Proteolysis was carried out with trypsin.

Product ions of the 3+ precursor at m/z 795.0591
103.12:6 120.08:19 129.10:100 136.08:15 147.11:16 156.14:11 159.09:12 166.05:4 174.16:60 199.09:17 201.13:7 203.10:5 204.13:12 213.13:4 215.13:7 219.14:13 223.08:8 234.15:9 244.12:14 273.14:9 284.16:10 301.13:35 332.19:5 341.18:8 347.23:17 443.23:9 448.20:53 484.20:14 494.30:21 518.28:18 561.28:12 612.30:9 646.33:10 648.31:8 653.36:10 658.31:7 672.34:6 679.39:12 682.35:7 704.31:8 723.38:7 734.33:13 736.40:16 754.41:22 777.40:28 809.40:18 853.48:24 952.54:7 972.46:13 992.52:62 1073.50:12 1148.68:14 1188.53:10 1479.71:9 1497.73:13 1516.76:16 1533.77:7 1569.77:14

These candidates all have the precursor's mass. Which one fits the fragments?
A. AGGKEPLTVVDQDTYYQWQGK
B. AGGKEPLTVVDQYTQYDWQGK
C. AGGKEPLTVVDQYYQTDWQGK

(A)
b and y ions matched to peaks: 12 for A, 8 for B and 8 for C.

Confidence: 0.99
Assignments:
ion	m/z
y1-H2O	129.10
b9	853.48
b8	754.41
y6	809.40
b8-H2O	736.40
imm Y	136.08
y7	972.46
y8	1073.50
imm W	159.09
y2	204.13
y9	1188.53
y5	646.33
b7	653.36
b5	443.23
b10	952.54
y3	332.19